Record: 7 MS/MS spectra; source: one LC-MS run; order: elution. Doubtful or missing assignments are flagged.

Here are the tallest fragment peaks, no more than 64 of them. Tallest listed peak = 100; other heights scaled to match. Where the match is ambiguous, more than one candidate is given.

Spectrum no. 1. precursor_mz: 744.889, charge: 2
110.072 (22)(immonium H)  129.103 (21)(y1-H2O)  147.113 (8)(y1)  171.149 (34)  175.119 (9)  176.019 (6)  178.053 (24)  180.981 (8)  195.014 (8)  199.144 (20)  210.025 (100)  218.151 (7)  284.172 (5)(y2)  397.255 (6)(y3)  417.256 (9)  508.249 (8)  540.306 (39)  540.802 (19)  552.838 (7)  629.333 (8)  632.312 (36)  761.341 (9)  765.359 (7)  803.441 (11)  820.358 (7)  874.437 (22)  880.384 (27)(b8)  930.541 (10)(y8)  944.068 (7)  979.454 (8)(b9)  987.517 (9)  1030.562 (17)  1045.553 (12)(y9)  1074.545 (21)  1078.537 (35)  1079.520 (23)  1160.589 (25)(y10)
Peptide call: LSQDN(+0.98)GYTVLLHK
Conf.: 98%
Other contenders: none found

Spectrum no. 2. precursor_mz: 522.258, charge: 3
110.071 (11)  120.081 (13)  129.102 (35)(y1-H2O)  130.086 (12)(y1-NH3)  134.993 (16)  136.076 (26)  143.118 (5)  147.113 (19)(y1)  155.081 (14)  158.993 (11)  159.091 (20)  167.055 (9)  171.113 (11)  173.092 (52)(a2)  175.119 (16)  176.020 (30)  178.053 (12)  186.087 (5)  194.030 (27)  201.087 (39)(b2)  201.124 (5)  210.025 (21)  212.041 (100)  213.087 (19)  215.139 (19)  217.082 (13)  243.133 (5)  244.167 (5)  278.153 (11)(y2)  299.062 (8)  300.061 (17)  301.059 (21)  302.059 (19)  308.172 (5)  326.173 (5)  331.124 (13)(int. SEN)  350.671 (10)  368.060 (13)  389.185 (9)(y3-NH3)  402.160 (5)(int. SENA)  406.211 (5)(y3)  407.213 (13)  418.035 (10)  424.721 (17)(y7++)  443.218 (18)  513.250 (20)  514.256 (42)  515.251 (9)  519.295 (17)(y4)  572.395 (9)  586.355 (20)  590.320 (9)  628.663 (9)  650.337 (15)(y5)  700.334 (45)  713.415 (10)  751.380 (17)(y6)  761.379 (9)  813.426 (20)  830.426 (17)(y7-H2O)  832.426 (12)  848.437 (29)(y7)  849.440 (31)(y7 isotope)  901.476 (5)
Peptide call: AELSENAPTMLQMK with an M+2 precursor
Conf.: 98%
Other contenders: none found

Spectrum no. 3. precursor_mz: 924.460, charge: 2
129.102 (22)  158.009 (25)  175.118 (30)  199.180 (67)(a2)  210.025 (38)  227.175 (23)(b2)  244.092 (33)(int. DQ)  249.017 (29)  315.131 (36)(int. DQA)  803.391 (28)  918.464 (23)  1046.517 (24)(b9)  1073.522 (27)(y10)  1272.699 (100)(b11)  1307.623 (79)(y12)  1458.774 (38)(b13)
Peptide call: LLDQAAYDRLLN(+0.98)ANADA
Conf.: 55%
Other contenders: LLDQAAYDRLLNAN(+0.98)ADA - 30%; another sequence or form - 15%
These differ only in where the modification sits.

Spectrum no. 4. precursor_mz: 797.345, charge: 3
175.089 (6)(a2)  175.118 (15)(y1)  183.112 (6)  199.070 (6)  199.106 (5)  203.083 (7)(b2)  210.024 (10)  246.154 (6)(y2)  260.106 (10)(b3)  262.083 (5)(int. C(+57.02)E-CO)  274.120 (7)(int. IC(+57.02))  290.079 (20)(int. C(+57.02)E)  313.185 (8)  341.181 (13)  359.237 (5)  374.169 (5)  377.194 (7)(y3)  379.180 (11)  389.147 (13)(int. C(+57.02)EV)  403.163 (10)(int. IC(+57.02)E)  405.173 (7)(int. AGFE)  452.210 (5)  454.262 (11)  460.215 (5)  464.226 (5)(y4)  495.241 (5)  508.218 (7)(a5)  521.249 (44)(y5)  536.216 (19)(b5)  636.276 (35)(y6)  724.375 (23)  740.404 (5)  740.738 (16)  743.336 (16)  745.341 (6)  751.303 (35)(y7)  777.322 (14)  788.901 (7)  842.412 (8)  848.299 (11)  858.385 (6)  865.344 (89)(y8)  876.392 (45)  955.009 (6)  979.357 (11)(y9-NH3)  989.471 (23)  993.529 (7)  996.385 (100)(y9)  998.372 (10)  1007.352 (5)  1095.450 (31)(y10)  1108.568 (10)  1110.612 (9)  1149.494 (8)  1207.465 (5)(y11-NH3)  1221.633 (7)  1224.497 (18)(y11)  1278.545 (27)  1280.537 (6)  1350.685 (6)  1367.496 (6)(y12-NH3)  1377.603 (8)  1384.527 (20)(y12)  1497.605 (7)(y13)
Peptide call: MAGFEP(+15.99)SGVIC(+57.02)EVMNDDGSMAR with an M+1 precursor
Conf.: 80%
Other contenders: MAGFEPSGVIC(+57.02)EVM(+15.99)NDDGSMAR with an M+1 precursor - 5%; another sequence or form - 15%
These differ only in where the modification sits.

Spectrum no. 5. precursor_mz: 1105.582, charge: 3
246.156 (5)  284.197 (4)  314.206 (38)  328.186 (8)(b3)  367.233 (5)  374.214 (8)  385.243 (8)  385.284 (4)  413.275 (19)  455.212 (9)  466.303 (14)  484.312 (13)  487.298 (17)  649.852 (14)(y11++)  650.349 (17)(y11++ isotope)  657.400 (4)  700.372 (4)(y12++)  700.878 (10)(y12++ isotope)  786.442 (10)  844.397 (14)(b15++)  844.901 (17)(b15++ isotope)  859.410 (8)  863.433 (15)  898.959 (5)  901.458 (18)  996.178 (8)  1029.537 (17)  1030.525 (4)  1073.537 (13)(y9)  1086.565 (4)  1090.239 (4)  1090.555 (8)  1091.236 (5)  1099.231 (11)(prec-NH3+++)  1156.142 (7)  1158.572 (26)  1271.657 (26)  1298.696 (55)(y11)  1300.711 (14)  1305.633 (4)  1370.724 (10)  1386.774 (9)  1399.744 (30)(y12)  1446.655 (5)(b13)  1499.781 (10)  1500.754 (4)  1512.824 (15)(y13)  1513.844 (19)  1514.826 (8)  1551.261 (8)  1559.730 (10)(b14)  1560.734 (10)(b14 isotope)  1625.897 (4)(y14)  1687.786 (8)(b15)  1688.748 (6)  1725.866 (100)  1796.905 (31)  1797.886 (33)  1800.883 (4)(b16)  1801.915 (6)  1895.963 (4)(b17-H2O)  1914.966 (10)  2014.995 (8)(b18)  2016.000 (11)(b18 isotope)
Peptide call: LVDAC(+57.02)DTIDRDATLQIITPKDEEGLEIIR with an M+2 precursor
Conf.: 90%
Other contenders: none found

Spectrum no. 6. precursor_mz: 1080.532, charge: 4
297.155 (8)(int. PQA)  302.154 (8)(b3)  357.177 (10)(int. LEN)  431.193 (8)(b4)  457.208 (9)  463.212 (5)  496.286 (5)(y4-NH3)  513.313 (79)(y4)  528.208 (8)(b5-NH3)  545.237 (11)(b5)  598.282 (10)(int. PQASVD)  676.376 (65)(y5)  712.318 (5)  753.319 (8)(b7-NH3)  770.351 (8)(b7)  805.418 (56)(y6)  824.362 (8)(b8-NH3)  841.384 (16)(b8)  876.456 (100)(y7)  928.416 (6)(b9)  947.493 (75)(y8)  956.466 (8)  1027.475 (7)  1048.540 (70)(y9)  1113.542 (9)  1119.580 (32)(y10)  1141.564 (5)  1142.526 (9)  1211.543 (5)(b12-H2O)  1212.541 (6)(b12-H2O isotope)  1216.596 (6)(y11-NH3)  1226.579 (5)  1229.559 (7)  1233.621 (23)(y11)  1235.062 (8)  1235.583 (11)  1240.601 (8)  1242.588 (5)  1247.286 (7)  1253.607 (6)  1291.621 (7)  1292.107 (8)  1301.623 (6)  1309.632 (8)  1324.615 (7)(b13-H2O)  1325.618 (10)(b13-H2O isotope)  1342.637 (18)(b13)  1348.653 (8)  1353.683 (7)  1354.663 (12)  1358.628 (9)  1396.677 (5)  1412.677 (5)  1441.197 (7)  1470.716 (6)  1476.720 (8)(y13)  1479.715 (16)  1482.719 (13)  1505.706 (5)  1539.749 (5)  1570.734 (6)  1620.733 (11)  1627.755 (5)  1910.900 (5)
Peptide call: GMLENPQASVDSLPM(+15.99)LDAEERGQLLEGWNATAAEYPLQR with an M+3 precursor
Conf.: 70%
Other contenders: GMLENPQASVDSLPMLDAEERGQLLEGW(+15.99)NATAAEYPLQR with an M+3 precursor - 10%; GMLENPQASVDSLPM(+15.99)LDAEERGQ(+0.98)LLEGWNATAAEYPLQR with an M+2 precursor - 10%

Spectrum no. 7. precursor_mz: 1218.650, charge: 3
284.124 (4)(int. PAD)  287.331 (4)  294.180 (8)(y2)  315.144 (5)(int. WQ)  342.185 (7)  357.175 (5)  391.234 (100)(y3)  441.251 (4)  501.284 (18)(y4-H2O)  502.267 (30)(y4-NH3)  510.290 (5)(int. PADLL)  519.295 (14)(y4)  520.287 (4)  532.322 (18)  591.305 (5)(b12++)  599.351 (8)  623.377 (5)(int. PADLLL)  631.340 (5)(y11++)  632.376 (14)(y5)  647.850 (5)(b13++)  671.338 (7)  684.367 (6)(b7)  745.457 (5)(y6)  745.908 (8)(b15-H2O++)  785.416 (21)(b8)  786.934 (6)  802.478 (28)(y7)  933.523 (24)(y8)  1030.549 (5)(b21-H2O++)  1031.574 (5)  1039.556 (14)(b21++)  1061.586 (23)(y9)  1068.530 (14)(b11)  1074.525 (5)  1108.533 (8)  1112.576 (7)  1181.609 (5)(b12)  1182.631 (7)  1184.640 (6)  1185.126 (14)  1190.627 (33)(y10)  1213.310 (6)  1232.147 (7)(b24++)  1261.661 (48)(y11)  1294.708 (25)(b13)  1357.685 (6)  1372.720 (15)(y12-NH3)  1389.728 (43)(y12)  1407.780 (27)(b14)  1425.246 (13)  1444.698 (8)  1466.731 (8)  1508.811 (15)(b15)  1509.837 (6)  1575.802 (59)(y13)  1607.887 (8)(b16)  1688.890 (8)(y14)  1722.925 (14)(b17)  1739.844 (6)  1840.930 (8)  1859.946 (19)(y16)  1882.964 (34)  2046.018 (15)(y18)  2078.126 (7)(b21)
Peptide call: IKAEGANTPADLLLTVDAGNLWQAEQMGLLQPFK with an M+1 precursor
Conf.: 90%
Other contenders: none found

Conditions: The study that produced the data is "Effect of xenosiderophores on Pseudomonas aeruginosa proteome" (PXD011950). The sample derives from Pseudomonas aeruginosa PAO1. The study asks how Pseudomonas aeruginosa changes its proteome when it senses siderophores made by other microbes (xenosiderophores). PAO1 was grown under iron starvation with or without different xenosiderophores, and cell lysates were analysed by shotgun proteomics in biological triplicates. Cells lysed by sonication; protein precipitated with ammonium acetate in methanol, reduced, alkylated and digested with trypsin; nanoLC-MS/MS on an EASY-nLC 1000 with a Q Exactive Plus, label-free shotgun proteomics. The sample: strain: PAO1; material: cell lysate; medium: iron-starvation medium. Proteins were cut into peptides with trypsin.